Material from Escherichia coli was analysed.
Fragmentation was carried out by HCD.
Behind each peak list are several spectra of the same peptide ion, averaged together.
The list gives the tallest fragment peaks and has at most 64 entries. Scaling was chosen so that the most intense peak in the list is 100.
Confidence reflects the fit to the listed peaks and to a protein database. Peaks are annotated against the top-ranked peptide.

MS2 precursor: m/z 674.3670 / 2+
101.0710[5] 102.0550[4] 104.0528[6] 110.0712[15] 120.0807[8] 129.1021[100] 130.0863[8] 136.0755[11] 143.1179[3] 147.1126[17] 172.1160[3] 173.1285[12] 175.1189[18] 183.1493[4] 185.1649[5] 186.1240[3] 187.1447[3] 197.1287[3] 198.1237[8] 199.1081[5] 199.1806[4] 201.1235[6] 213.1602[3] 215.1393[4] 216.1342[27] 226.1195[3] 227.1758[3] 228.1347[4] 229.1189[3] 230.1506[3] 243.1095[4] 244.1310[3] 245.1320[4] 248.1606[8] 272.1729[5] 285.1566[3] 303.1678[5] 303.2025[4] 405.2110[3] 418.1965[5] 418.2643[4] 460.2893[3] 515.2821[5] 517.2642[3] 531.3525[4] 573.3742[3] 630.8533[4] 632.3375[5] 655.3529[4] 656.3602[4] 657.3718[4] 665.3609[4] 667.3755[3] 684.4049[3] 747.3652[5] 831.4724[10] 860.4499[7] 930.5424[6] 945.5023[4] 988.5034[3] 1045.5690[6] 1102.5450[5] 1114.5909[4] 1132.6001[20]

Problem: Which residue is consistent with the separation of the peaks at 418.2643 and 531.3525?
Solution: The gap amounts to 113.0882; the matching residue is leucine or isoleucine (L/I) at residue mass 113.0841.

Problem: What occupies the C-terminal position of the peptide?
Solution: K = lysine.

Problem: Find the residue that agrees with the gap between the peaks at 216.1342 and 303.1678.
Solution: With a residue mass of 87.0320, serine (S) matches the gap of 87.0336.

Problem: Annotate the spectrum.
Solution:
  110.07 immonium H
  120.08 immonium F
  129.10 y1-H2O
  130.09 y1-NH3
  147.11 y1
  198.12 b2-H2O
  199.11 b2-NH3
  216.13 b2
  230.15 y2-H2O
  248.16 y2
  285.16 b3-H2O
  303.17 b3
  418.20 b4
  418.26 y4
  517.26 b5
  531.35 y5
  630.85 y11^2
  665.36 prec-H2O^2
  667.38 y6-NH3
  684.40 y6
  831.47 y7
  930.54 y8
  1045.57 y9
  1114.59 y10-H2O
  1132.60 y10

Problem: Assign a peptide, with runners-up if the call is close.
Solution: SKSDVFH[Oxidation]LGLTK
Assignment confidence: near certain, 99%
Also possible: none in contention

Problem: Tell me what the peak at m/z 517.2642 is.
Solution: The peak at m/z 517.2642 is the ion b5, which here means the first 5 residues (SKSDV), charge 1+.

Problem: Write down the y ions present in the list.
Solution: y1, y2, y4, y5, y6, y7, y8, y9, y10 and y11.